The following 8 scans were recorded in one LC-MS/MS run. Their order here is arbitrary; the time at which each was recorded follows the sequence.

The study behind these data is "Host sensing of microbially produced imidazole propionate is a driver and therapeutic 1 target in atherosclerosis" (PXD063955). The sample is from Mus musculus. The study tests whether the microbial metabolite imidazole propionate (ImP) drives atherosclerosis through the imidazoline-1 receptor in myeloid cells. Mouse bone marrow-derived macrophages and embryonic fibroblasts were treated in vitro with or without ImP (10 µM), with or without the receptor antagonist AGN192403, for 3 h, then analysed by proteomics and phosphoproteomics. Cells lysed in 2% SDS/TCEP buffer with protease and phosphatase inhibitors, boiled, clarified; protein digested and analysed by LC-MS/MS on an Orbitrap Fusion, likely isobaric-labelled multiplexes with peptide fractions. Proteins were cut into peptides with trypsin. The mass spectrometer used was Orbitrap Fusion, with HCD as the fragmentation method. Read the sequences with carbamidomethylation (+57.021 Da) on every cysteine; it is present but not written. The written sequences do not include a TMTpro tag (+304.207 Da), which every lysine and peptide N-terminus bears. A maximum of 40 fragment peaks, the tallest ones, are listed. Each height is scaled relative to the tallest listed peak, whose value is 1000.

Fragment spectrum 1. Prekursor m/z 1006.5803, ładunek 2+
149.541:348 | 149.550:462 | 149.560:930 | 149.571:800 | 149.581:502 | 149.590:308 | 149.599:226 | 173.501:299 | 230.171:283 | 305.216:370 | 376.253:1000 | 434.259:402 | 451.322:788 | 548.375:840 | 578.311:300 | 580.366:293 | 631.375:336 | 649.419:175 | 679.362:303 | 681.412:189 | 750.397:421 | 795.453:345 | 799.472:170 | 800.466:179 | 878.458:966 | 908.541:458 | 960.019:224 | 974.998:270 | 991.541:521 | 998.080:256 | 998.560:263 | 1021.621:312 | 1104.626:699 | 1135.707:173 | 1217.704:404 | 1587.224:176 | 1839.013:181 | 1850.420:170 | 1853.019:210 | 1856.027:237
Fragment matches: [(305.22, "intact tag"), (434.26, "b1"), (451.32, "y1"), (578.31, "b3"), (580.37, "y2"), (679.36, "b4"), (681.41, "y3"), (750.40, "b5"), (795.45, "y4"), (878.46, "b6"), (908.54, "y5"), (991.54, "b7"), (1021.62, "y6"), (1104.63, "b8"), (1217.70, "b9")]
Sequence: EGSTAQLIINTEK (prob. 0.99)
Eluted at 134.1 min

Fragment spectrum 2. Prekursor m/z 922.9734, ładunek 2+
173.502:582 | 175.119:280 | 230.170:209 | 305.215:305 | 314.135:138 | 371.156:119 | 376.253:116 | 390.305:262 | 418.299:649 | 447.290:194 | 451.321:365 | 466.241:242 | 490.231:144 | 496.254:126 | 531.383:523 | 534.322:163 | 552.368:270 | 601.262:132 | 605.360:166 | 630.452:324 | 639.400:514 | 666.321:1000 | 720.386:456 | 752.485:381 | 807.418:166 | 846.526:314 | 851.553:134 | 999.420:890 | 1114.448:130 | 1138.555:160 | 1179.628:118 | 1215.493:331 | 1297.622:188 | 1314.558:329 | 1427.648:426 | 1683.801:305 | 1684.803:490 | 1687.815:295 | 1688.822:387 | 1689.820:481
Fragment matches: [(175.12, "y1"), (305.22, "intact tag"), (390.31, "a1"), (418.30, "b1"), (466.24, "y3"), (531.38, "b2"), (630.45, "b3"), (666.32, "y5"), (846.53, "b5"), (999.42, "y8"), (1114.45, "y9"), (1179.63, "b8"), (1215.49, "y10"), (1314.56, "y11"), (1427.65, "y12")]
Sequence: LLVTDMSDAEQYR (prob. 0.99)
Apparently also in the isolation window: AASADSTTEGTPTDGFTVLSTK, 3+, precursor 922.48. Ions: b2 447.29, y1 451.32, b3 534.32, y2 552.37, b4 605.36, y3 639.40, b5 720.39, y4 752.49, b6 807.42, y5 851.55, b9 1138.56
Eluted at 173.9 min

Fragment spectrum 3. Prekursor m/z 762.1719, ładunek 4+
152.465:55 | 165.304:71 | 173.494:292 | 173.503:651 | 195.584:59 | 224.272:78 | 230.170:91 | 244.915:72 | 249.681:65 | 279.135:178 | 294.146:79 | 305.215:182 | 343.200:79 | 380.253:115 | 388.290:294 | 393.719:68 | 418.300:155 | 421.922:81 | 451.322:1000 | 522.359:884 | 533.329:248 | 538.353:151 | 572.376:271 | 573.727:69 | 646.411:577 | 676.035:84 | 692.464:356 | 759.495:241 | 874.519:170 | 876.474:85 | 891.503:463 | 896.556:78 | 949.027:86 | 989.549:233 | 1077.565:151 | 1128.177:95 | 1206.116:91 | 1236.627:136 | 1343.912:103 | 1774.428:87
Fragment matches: [(305.22, "intact tag"), (418.30, "b1"), (451.32, "y1"), (522.36, "y2"), (533.33, "b2"), (646.41, "b3"), (692.46, "y4"), (759.50, "b4"), (874.52, "b5"), (891.50, "b10++"), (989.55, "b6"), (1077.57, "b13++"), (1206.12, "b16++"), (1236.63, "b8")]
Sequence: IDLLDDSCIKNEEAEGLAK (prob. 0.99)
Eluted at 226.7 min

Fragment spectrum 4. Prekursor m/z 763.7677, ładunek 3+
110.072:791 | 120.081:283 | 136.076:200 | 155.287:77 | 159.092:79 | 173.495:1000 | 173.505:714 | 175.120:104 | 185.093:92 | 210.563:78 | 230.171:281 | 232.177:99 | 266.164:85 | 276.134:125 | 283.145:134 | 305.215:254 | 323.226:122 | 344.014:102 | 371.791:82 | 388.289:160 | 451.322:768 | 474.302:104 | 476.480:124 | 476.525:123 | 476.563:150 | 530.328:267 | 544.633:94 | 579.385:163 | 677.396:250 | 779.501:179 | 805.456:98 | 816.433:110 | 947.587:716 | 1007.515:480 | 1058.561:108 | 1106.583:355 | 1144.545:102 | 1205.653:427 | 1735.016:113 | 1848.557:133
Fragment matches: [(110.07, "imm H"), (120.08, "imm F"), (276.13, "FQ internal"), (305.22, "intact tag"), (451.32, "y1"), (474.30, "y6++"), (530.33, "b3"), (579.39, "y2"), (677.40, "b4"), (779.50, "y4"), (805.46, "b5"), (947.59, "y6"), (1007.52, "b7"), (1106.58, "b8"), (1205.65, "b9")]
Sequence: GPAFQSDVVHPASLQK (prob. 0.99)
Eluted at 113.5 min

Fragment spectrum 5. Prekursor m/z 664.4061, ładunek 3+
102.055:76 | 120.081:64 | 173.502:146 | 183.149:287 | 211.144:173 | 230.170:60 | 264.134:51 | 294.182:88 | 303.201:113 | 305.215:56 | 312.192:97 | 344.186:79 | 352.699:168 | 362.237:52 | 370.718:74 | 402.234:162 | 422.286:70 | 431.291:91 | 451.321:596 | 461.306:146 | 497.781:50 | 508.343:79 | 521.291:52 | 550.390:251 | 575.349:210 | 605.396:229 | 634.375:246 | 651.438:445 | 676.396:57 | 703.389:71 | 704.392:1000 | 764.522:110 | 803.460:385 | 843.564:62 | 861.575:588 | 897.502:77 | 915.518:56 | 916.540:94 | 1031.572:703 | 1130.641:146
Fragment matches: [(102.06, "imm E"), (183.15, "PL-CO internal"), (211.14, "PL internal"), (294.18, "PLT-H2O internal"), (305.22, "intact tag"), (312.19, "PLT internal"), (362.24, "b1"), (422.29, "y5-H2O++"), (431.29, "y5++"), (451.32, "y1"), (461.31, "b2"), (550.39, "y2"), (575.35, "b3"), (651.44, "y3"), (676.40, "a4"), (704.39, "b4"), (764.52, "y4"), (803.46, "b5"), (843.56, "y5-H2O"), (861.58, "y5"), (916.54, "b6"), (1031.57, "b7"), (1130.64, "b8")]
Sequence: GVNEVLDVPLTVK (prob. 0.99)
Eluted at 239.2 min

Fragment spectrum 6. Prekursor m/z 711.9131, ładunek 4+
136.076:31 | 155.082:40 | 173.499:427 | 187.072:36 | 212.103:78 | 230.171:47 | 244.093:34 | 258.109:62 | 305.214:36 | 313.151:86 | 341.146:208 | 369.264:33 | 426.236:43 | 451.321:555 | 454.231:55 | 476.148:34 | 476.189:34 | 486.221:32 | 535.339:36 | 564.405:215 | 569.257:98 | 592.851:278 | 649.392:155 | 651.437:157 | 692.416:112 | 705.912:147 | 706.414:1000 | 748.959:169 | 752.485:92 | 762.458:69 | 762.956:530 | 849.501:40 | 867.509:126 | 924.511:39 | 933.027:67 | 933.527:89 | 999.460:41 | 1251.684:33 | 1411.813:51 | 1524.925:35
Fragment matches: [(155.08, "PG internal"), (187.07, "GE internal"), (212.10, "PGG internal"), (244.09, "GGE internal"), (305.21, "intact tag"), (341.15, "PGGE internal"), (369.26, "b1++"), (451.32, "y1"), (454.23, "PGGEI internal"), (535.34, "b4++"), (564.41, "y2"), (569.26, "PGGEID internal"), (592.85, "b5++"), (649.39, "b6++"), (651.44, "y3"), (706.41, "b7++"), (752.49, "y4"), (762.96, "b8++"), (849.50, "y5-H2O"), (867.51, "y5"), (924.51, "b12-NH3++"), (933.03, "b12++"), (933.53, "b12++ isotope"), (1411.81, "b7")]
Sequence: KQGFDLNIPGGEIDTSLK (prob. 0.99)
Eluted at 211.1 min

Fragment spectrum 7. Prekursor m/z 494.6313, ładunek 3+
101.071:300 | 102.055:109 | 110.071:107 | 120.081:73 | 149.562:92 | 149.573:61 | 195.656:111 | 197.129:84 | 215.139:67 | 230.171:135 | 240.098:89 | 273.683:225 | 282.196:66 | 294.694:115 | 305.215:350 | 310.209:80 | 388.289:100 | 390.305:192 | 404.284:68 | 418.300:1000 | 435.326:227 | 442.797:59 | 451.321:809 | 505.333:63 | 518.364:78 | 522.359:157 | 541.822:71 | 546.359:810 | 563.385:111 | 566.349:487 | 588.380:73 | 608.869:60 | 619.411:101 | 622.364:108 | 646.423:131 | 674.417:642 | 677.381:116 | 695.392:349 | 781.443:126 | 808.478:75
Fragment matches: [(101.07, "imm Q"), (102.06, "imm E"), (305.22, "intact tag"), (390.31, "a1"), (418.30, "b1"), (451.32, "y1"), (518.36, "a2"), (546.36, "b2"), (566.35, "y2"), (646.42, "a3"), (674.42, "b3"), (677.38, "y3-H2O"), (695.39, "y3"), (808.48, "y4")]
Sequence: LQQLEDK (prob. 0.99)
Eluted at 103.2 min

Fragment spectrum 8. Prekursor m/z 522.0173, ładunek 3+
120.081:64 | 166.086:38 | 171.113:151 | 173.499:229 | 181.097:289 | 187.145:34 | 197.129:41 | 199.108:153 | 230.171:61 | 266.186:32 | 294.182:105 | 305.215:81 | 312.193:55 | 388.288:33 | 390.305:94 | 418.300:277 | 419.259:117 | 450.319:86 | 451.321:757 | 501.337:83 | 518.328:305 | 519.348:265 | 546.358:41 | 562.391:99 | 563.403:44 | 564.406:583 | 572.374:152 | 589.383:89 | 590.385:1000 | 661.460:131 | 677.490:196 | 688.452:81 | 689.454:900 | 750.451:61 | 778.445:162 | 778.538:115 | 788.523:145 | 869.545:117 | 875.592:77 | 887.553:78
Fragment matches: [(171.11, "AV internal"), (181.10, "PT-H2O internal"), (197.13, "VP internal"), (199.11, "PT internal"), (294.18, "PTL-H2O internal"), (305.22, "intact tag"), (312.19, "PTL internal"), (390.31, "a1"), (418.30, "b1"), (451.32, "y1"), (501.34, "b2-H2O"), (519.35, "b2"), (562.39, "a3"), (564.41, "y2"), (572.37, "b3-H2O"), (590.39, "b3"), (661.46, "a4"), (677.49, "y3"), (689.45, "b4"), (778.54, "y4"), (869.55, "b6-H2O"), (875.59, "y5"), (887.55, "b6")]
Sequence: ITAVPTLLK (prob. 0.99)
Eluted at 207.5 min